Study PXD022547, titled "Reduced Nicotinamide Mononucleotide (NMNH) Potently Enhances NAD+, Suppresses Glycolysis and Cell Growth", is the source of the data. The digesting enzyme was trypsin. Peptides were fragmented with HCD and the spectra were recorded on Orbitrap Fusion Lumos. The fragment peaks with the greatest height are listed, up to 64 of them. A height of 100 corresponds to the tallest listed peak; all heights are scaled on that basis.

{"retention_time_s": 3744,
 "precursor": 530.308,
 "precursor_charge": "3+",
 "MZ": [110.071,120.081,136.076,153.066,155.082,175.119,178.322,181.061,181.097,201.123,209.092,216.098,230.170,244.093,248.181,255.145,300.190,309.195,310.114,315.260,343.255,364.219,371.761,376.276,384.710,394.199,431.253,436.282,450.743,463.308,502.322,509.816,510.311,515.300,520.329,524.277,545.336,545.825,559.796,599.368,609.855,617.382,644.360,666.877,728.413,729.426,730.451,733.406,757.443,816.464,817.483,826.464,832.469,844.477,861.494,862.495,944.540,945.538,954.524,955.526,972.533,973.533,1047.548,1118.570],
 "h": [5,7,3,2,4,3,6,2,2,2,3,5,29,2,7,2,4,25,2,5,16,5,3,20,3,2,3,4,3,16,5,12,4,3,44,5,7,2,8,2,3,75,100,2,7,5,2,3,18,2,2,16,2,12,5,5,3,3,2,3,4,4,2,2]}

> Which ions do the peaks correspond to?
155.082 [internal PG]; 201.123 [internal IS]; 216.098 [internal SQ]; 230.170 [tag ion]; 300.190 [y4-H2O++]; 309.195 [y4++]; 315.260 [a1]; 343.255 [b1]; 364.219 [y5-H2O++]; 376.276 [y1]; 463.308 [y2]; 502.322 [y3-H2O]; 520.329 [y3]; 599.368 [y4-H2O]; 617.382 [y4]; 644.360 [b3]; 728.413 [y5-NH3]; 757.443 [b4]; 826.464 [b5-H2O]; 832.469 [y6]; 844.477 [b5]; 944.540 [a6]; 945.538 [a6 M+1]; 954.524 [b6-H2O]; 972.533 [b6]; 973.533 [b6 M+1]

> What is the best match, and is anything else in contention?
[TMT6plex]-IWDISQPGSK[TMT6plex]
Chance of being right: 0.99

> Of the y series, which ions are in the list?
y1, y2, y3, y4 and y6.

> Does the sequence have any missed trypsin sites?
No site was missed.

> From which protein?
Transducin-like enhancer protein 3 (TLE3, Q04726), residues 511 to 520.

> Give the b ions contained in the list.
b1, b3, b4, b5 and b6.